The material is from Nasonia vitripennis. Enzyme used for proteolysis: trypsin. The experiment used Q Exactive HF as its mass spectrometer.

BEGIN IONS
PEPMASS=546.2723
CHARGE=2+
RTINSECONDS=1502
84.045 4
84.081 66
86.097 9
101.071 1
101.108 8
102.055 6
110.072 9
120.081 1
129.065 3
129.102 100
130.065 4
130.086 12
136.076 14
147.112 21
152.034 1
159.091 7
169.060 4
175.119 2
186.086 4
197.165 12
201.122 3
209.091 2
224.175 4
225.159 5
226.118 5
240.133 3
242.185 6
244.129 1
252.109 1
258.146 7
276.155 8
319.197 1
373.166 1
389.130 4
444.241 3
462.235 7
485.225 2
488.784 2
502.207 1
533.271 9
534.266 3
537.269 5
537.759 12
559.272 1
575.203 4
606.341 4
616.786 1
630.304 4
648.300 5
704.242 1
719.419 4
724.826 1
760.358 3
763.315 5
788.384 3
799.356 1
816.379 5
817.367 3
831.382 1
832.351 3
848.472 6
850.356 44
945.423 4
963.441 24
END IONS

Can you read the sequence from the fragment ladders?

The precursor appears at m/z 546.2723 with charge 2+; its neutral mass is 1090.530 Da.

y ladder as read from the C-terminus, with water plus a proton (19.018) as the base:
y1 147.112: +128.094 = K
y2 276.155: +129.043 = E
y3 462.235: +186.080 = W
y4 533.271: +71.036 = A
y5 648.300: +115.029 = D
y6 763.315: +115.015 = D
y7 850.356: +87.041 = S
y8 963.441: +113.085 = L/I
Final y -> MH+: 128.10 = K

b ladder, read from the N-terminal end, beginning with a proton (1.007):
b2 242.185: +241.178 = a gap, perhaps K + L/I
b4 444.241: +202.056 = a gap, perhaps D + S
b5 559.272: +115.031 = D
b6 630.304: +71.032 = A
b7 816.379: +186.075 = W
b8 945.423: +129.044 = E
Step from the final b ion to the whole peptide (MH+ - H2O): 128.10 = K

The peptide that matches is KLSDDAWEK, with a calculated mass of 1090.529 Da. Telling L from I takes more than these masses.

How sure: 99%
Annotated peaks:
mz,ion
84.045,imm. E-H2O
84.081,imm. K-NH3
86.097,imm. L/I
101.108,a1
102.055,imm. E
129.102,y1-H2O
130.086,y1-NH3
147.112,y1
159.091,imm. W
201.122,int(LS)
224.175,b2-H2O
225.159,b2-NH3
242.185,b2
258.146,y2-H2O
276.155,y2
373.166,y6-H2O++
389.130,int(SDDA)
444.241,b4
462.235,y3
533.271,y4
537.269,precursor-H2O++
537.759,precursor-NH3++
559.272,b5
630.304,b6
648.300,y5
763.315,y6
799.356,b7-NH3
816.379,b7
832.351,y7-H2O
850.356,y7
945.423,b8
963.441,y8